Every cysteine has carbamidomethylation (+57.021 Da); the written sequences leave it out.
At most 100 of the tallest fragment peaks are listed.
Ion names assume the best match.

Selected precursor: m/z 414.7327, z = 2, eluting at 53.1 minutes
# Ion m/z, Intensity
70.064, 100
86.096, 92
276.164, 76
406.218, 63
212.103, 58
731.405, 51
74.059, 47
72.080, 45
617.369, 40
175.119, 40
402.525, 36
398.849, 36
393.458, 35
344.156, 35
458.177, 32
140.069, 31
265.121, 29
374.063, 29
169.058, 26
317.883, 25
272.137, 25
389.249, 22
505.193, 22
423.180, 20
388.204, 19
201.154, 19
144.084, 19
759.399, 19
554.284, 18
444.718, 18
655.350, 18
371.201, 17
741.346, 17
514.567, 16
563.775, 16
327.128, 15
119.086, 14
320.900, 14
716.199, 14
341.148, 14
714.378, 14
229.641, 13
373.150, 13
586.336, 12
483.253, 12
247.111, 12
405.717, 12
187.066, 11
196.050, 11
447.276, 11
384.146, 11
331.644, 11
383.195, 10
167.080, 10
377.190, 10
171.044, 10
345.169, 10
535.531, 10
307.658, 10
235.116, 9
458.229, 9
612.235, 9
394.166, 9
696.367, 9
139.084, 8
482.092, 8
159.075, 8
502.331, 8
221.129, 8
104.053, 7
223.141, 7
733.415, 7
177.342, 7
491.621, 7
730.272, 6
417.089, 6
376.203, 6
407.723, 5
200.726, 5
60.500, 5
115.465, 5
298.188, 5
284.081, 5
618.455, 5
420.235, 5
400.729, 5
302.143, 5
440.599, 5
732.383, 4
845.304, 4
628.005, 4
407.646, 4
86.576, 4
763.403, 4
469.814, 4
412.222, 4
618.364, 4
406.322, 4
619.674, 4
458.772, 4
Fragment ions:
70.064 → imm. P
74.059 → imm. T
86.096 → imm. L/I
175.119 → y1
212.103 → b2
276.164 → y2
327.128 → b3
389.249 → y3
406.218 → prec-NH3^2+
423.180 → b4-NH3
502.331 → y4
617.369 → y5
714.378 → y6-NH3
731.405 → y6
Peptide call: PNDLLTR, secure, 99%
Modified residues: none; Elemental formula: C35H61N11O12; Monoisotopic mass: 827.4501 Da; Cleavages seen: 6 of 6; Observed mass: 827.451 Da; Order taken from the database: none

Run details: Sample: Haloferax mediterranei ATCC 33500. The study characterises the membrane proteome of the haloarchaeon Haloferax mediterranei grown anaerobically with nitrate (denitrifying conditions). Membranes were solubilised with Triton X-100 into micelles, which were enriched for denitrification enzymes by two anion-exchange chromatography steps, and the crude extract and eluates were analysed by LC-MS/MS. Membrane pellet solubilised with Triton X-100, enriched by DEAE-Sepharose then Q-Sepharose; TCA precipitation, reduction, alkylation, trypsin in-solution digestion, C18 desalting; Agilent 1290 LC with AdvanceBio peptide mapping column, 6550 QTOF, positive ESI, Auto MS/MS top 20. Sample conditions: strain: R-4 (ATCC 33500); material: membrane fraction (detergent micelles); genotype: wild type; treatment: anaerobic with 50 mM nitrate (denitrifying); time: 6 days anaerobic incubation; medium: 20% salt water with 0.5% yeast extract; extract: Triton X-100 solubilised membrane proteins; method: reversed-phase peptide LC, positive ESI QTOF, Auto MS/MS. Protein cleavage by trypsin. Ion dissociation was performed by CID.